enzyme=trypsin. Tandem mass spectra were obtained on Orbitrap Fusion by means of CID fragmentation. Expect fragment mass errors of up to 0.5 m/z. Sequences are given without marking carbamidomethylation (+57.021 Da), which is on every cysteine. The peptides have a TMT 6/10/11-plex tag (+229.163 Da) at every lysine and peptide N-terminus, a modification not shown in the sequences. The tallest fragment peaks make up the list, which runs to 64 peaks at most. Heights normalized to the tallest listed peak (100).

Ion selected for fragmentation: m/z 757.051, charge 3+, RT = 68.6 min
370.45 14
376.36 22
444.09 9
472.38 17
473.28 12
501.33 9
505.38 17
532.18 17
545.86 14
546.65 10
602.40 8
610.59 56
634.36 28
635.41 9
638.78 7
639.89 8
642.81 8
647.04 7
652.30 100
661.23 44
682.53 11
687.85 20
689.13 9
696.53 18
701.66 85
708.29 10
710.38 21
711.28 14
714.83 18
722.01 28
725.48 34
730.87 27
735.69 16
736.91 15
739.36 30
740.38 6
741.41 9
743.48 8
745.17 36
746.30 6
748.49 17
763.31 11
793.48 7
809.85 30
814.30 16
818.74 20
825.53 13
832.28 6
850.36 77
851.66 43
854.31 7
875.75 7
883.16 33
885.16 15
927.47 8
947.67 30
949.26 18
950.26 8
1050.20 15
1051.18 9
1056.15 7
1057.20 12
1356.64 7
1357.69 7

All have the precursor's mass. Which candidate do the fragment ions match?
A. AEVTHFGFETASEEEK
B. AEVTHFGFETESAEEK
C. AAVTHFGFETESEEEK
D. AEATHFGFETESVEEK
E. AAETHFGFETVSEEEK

AAETHFGFETVSEEEK, option E. Matching the b and y ions to the spectrum gives 9 for A, 7 for B, 11 for C, 19 for D and 21 for E.

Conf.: confident, 99%
Peak annotations: 370.45 (b5^2); 376.36 (y1); 472.38 (b7^2); 501.33 (b3); 505.38 (y2); 545.86 (b8^2); 602.40 (b4); 610.59 (b9^2); 634.36 (y3); 635.41 (y3 isotope); 661.23 (b10^2); 701.66 (b11-H2O^2); 710.38 (b11^2); 739.36 (b5); 740.38 (b5 isotope); 763.31 (y4); 818.74 (b13^2); 825.53 (y12-H2O^2); 832.28 (y5-H2O); 850.36 (y5); 883.16 (b14^2); 885.16 (y13^2); 947.67 (b15^2); 949.26 (y6 or y14^2)